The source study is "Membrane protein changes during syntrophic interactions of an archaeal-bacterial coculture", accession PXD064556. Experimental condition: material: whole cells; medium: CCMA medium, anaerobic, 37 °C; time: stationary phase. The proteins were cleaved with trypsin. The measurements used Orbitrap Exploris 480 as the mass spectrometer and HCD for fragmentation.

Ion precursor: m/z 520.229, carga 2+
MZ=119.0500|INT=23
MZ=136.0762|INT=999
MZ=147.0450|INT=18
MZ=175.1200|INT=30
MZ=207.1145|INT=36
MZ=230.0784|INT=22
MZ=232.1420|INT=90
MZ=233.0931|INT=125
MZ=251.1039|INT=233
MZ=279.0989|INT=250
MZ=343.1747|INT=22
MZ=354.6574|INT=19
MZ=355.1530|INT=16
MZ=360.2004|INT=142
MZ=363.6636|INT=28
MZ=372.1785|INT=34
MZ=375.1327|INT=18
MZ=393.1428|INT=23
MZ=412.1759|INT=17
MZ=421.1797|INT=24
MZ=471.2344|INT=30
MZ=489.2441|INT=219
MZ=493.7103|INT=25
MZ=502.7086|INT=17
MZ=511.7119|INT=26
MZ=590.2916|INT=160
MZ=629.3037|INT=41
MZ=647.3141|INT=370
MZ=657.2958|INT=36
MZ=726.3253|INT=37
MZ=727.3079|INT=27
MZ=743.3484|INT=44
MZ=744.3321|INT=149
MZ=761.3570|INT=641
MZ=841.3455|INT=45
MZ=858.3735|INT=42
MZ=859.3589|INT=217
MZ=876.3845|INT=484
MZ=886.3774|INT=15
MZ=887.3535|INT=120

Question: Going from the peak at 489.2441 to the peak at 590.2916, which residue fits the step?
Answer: Taking the difference yields 101.0475, in agreement with threonine (T), residue mass 101.0477.

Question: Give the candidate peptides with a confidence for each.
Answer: YDNGTEQGR
Probability correct: 99%

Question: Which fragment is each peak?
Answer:
175.1200  y1 +R
232.1420  y2 +G
360.2004  y3 +Q
489.2441  y4 +E
590.2916  y5 +T
647.3141  y6 +G
761.3570  y7 +N
876.3845  y8 +D
279.0989  b2 +YD
393.1428  b3 +N
343.1747  y3-17
471.2344  y4-18
629.3037  y6-18
743.3484  y7-18
744.3321  y7-17
372.1785  y7-18(2+)
858.3735  y8-18
859.3589  y8-17
375.1327  b3-18
251.1039  a2
511.7119  prec-17(2+)
230.0784  DN internal
136.0762  imm(Y)